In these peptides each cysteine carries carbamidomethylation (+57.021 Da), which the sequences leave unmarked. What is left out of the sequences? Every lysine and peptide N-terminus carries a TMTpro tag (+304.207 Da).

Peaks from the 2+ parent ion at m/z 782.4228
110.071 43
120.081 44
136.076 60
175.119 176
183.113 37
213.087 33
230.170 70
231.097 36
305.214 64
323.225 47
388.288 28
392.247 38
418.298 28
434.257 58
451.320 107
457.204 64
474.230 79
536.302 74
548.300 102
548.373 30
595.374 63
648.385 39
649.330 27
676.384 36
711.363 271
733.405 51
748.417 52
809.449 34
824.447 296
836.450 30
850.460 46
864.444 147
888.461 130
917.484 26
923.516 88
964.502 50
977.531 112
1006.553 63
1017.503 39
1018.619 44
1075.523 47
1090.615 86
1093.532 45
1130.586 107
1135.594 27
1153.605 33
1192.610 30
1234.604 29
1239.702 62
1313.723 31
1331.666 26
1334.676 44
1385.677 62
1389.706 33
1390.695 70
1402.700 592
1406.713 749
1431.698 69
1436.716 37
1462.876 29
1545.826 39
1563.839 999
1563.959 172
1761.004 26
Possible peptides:
1) ELEGMLLPSDR (confidence 99%)
Mods: only the fixed ones | Calculated mass: 1562.8299 Da | Backbone bonds with an ion: 8 of 10 | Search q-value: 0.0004 | Stretches of unproven order: P8-D10
Annotation: 175.12 = y1+ +R; 474.23 = y4+ +PSD; 888.46 = y8+; 1017.50 = y9+ +E; 1130.59 = y10+ +L; 434.26 = b1+ +E; 676.38 = b3+ +LE; 733.41 = b4+ +G; 864.44 = b5+ +M; 977.53 = b6+ +L; 1090.62 = b7+ +L; 457.20 = y4-NH3+; 648.39 = a3+; 836.45 = a5+; 1563.84 = parent+; 305.21 = intact tag

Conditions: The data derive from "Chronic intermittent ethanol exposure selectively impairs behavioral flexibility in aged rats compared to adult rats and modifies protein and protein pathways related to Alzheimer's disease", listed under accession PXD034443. This one is from Rattus norvegicus. The sample: material: hippocampus; time: young adult (8 weeks old at start); tmt mix: ethanol gavage and water gavage rats; fraction: 20. The proteins were cleaved with trypsin. Acquisition was done on Q Exactive HF.